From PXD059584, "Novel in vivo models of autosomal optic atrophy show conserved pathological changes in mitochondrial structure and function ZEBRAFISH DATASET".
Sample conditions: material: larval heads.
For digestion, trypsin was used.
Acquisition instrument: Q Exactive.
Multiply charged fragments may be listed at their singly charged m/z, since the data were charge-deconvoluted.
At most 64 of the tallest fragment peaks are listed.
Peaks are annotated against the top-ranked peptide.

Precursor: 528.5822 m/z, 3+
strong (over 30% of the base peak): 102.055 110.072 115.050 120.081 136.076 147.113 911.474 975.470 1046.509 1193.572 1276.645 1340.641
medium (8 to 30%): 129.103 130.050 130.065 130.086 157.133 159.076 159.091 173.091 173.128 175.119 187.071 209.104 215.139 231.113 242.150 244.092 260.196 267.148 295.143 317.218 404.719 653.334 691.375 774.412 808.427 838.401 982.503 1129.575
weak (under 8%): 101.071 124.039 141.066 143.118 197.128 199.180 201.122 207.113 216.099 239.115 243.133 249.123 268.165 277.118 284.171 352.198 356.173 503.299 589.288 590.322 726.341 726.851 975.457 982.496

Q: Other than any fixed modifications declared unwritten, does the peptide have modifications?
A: Yes, the following: oxidation on M8.

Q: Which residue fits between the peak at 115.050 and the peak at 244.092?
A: They sit 129.042 apart, and that matches glutamate (E) (residue mass 129.043).

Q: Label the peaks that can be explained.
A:
immonium F: 120.081
immonium E: 102.055
b(2): 115.050
y(10): 1193.572
y(8)-CH4SO: 911.474
y(1): 147.113
immonium H: 110.072
y(11)-CH4SO: 1276.645
y(9): 1046.509
y(8): 975.470
y(11): 1340.641
y(7)-CH4SO: 774.412
y(1)-H2O: 129.103
y(1)-NH3: 130.086
y(10)-CH4SO: 1129.575
b(3): 244.092
y(9)-CH4SO: 982.503
y(6): 691.375
int GE-CO: 159.076
int AH: 209.104
y(3): 317.218
int FF-CO: 267.148
immonium W: 159.091
int GE: 187.071
y(2): 260.196
int FF: 295.143
y(7): 838.401
int EF-CO: 249.123
a(3): 216.099
y(5): 590.322
y(4): 503.299
int EF: 277.118
int FAH: 356.173
y(12)-H2O++: 726.341

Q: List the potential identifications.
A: GGEFFAHM[Oxidation]TSWGLK (prob. 99%)

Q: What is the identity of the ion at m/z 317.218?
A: The signal at m/z 317.218 corresponds to y(3), namely the last 3 residues (GLK), charge 1+.

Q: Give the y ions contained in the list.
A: y1, y2, y3, y4, y5, y6, y7, y8, y9, y10 and y11.

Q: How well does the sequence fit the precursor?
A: The m/z should be 528.5819 in theory, so the error is +0.6 ppm.

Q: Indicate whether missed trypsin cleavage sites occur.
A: There are none.